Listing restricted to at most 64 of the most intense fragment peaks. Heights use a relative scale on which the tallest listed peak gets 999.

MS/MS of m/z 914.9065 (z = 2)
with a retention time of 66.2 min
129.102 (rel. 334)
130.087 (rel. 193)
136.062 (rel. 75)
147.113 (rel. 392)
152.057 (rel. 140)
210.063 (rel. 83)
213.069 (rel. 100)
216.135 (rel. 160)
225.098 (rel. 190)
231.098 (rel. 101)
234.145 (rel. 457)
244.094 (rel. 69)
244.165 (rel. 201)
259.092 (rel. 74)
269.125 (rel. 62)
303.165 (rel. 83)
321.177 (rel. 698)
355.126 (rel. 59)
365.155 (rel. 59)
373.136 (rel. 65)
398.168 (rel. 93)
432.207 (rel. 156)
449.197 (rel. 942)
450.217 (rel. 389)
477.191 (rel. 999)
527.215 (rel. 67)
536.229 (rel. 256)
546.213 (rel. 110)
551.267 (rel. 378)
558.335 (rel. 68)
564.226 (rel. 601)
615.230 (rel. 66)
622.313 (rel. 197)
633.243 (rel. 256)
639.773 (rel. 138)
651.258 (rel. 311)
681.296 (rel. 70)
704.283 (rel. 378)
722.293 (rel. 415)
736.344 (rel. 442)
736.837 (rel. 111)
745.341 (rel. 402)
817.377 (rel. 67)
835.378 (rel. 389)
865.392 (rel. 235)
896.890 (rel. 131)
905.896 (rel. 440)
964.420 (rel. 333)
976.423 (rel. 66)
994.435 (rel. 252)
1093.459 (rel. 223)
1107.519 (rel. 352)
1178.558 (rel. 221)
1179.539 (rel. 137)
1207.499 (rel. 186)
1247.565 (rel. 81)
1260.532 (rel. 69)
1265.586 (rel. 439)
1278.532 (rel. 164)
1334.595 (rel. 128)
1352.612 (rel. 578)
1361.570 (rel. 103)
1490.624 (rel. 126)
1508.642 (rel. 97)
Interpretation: C[Pyro-carbamidomethyl]PVHSSALEENATESSK [leaning]
Observed mass: 1827.798 Da
Matched peaks:
y1-H2O	129.10
y1-NH3	130.09
y1	147.11
a2	213.07
y2-H2O	216.14
int HS	225.10
int TE	231.10
y2	234.15
int EN	244.09
int EE	259.09
y3-H2O	303.17
y3	321.18
int EEN-H2O	355.13
int EEN	373.14
y4-H2O	432.21
a4	449.20
y4	450.22
b4	477.19
a5	536.23
b5-H2O	546.21
y5	551.27
b5	564.23
y6	622.31
b6-H2O	633.24
b12^2	639.77
b6	651.26
b13-H2O^2	681.30
b7-H2O	704.28
b7	722.29
y7	736.34
y14-NH3^2	736.84
y14^2	745.34
b8-H2O	817.38
b8	835.38
y8	865.39
prec-H2O^2	905.90
b9	964.42
y9-H2O	976.42
y9	994.44
b10	1093.46
y10	1107.52
y11	1178.56
b11	1207.50
y12-H2O	1247.57
b12-H2O	1260.53
y12	1265.59
b12	1278.53
y13-H2O	1334.60
y13	1352.61
b13-H2O	1361.57
b14-H2O	1490.62
b14	1508.64

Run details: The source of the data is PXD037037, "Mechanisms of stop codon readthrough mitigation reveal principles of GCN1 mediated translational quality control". Species listed for the study: Caenorhabditis elegans and Homo sapiens. Protein digestion was performed with trypsin. Instrument: Q Exactive HF; fragmentation: HCD.